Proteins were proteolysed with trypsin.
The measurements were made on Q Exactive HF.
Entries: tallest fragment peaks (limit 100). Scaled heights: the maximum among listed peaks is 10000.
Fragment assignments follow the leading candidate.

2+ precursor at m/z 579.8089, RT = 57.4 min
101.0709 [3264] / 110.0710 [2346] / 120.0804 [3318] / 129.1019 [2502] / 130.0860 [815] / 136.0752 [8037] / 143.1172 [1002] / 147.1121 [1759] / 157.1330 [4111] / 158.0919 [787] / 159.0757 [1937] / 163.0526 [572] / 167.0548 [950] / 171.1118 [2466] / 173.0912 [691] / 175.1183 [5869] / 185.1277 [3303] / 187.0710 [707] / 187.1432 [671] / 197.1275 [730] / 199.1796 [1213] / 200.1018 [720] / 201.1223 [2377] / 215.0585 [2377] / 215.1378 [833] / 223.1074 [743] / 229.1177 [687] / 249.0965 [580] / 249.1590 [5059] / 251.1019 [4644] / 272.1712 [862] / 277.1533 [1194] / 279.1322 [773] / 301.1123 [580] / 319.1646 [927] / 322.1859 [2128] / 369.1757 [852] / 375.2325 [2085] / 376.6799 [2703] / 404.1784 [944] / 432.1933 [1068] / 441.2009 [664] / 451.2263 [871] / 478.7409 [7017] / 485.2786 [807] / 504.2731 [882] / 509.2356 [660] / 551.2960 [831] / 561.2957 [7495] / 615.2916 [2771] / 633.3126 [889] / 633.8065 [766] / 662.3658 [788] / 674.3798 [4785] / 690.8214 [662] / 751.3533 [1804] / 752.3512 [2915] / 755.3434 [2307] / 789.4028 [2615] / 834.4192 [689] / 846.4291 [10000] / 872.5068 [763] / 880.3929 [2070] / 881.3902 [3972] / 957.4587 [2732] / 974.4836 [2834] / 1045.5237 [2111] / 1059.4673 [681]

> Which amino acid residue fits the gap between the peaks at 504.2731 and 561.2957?
Gap of 57.0226 observed, consistent with residue mass 57.0215 for glycine (G).

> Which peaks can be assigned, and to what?
175.1183: y1 +R; 375.2325: y3 +SL; 504.2731: y4 +E; 561.2957: y5 +G; 674.3798: y6 +L; 789.4028: y7 +D; 846.4291: y8 +G; 974.4836: y9 +Q; 1045.5237: y10 +A; 185.1277: b2 +LA; 158.0919: y1-NH3; 957.4587: y9-NH3; 478.7409: y9-H2O++; 157.1330: a2; 301.1123: int(QGD); 101.0709: imm(Q)

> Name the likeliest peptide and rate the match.
LAQGDLGESLR [99%]